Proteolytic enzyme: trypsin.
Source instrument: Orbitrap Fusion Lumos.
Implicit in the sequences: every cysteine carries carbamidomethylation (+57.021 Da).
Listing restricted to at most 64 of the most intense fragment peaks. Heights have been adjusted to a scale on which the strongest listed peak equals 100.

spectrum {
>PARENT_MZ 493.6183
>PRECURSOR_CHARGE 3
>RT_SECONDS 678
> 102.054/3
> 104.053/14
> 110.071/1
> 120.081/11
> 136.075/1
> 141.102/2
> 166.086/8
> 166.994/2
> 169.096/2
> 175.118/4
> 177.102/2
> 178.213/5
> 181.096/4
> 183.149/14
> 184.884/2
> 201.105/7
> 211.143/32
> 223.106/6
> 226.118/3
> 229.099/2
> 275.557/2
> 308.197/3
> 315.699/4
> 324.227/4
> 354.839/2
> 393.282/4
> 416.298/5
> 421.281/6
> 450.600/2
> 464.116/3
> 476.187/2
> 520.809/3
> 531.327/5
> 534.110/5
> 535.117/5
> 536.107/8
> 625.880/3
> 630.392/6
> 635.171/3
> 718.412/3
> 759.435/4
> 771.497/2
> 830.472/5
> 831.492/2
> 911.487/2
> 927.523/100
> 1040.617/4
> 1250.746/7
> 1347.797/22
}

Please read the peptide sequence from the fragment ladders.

The precursor, m/z 493.6183 with charge state 3+, has neutral mass 1477.833 Da.

y series, read from the C-terminus, starting from water plus a proton (19.018):
y1 175.118: +156.100 = R
y3 416.298: +241.180 = maybe K + L/I; order not shown
y4 531.327: +115.029 = D
y5 630.392: +99.065 = V
y6 759.435: +129.043 = E
y7 830.472: +71.037 = A
y8 927.523: +97.051 = P
y9 1040.617: +113.094 = L/I
y11 1250.746: +210.129 = maybe L/I + P; order not shown
y12 1347.797: +97.051 = P
Remaining mass between the last y ion and MH+: 131.04 = M

From these steps alone: MP[gap 210.129]LPAEVD[gap 241.180]R. I and L are not distinguished.

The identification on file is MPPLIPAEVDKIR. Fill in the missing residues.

210.129 Da is PL, whose residues add up to 210.137.
241.180 Da is KI, whose residues add up to 241.179.
Whole peptide: calculated 1477.833 Da, measured 1477.833.

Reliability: very strong, 99%
Labelled peaks:
927.523	y8
211.143	int. PL
1347.797	y12
183.149	int. PL-CO
104.053	immonium M
1250.746	y11
201.105	a2
630.392	y5
421.281	int. PPLI
416.298	y3
830.472	y7
531.327	y4
759.435	y6
324.227	int. PLI
1040.617	y9
315.699	y5²⁺
175.118	y1
520.809	y9²⁺
102.054	immonium E
308.197	int. PPL
625.880	y11²⁺
229.099	b2
141.102	int. PA-CO
169.096	int. PA